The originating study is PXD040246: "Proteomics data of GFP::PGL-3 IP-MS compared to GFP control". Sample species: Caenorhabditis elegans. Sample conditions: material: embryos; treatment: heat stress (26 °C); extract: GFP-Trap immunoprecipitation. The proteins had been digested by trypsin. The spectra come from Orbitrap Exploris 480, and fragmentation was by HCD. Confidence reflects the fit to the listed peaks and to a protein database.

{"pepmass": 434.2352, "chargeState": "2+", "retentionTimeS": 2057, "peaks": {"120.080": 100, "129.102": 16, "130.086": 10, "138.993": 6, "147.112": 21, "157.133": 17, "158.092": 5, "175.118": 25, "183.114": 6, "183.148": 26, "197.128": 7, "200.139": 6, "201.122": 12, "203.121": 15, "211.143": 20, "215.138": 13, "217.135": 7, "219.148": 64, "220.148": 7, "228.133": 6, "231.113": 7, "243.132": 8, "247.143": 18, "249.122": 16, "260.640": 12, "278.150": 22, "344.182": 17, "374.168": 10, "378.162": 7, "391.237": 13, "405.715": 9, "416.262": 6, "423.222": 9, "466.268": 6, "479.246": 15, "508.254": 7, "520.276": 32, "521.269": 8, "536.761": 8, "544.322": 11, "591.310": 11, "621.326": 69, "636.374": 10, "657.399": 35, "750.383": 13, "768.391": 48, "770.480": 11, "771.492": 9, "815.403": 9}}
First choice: VFTELMK
Chance of being right: 99%
Lower-ranked matches: none in contention
Formula: C40H66N8O11S | Theoretical neutral mass: 866.4572 Da | Error: -1.5 ppm | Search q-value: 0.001 | Observed mass: 866.456 Da | Order taken from the database: none
Matched peaks: 120.080 -> Imm-F, 129.102 -> y1-H2O, 130.086 -> y1-NH3, 147.112 -> y1, 215.138 -> internal EL-CO, 219.148 -> a2, 231.113 -> internal FT-H2O, 243.132 -> internal EL, 247.143 -> b2, 249.122 -> internal FT, 260.640 -> y4^2+, 278.150 -> y2, 344.182 -> internal TEL, 378.162 -> internal FTE, 391.237 -> y3, 520.276 -> y4, 621.326 -> y5, 750.383 -> y6-H2O, 768.391 -> y6